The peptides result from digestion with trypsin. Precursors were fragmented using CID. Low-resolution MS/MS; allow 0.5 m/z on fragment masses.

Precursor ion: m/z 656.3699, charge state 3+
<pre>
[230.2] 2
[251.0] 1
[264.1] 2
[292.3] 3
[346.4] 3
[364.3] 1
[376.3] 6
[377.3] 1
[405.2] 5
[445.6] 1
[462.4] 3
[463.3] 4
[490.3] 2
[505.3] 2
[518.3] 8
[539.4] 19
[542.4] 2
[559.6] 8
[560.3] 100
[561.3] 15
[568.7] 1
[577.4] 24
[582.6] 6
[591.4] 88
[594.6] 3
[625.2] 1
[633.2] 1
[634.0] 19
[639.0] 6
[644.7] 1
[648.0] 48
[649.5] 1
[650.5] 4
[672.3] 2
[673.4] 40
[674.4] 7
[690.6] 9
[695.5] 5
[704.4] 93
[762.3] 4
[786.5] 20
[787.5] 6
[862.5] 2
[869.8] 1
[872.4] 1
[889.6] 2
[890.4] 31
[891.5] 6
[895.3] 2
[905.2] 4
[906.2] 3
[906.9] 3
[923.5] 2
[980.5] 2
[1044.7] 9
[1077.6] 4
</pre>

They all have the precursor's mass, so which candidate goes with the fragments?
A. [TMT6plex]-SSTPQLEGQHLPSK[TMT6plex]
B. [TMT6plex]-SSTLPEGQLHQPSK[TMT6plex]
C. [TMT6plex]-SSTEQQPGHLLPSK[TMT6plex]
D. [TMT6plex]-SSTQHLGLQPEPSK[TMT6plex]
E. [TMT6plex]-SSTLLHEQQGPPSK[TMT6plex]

Answer: C

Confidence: 99%
Peak assignments:
560.3	y3
704.4	b11++
591.4	b9++
648.0	b10++
673.4	y4
890.4	b6
786.5	y5
539.4	y8++
561.3	y3 isotope
674.4	y4 isotope
639.0	b10-H2O++
891.5	b6 isotope
376.3	y1
695.5	b11-H2O++
762.3	b5
1077.6	y8
463.3	y2
650.5	parent-H2O+++
462.4	y6++
377.3	y1 isotope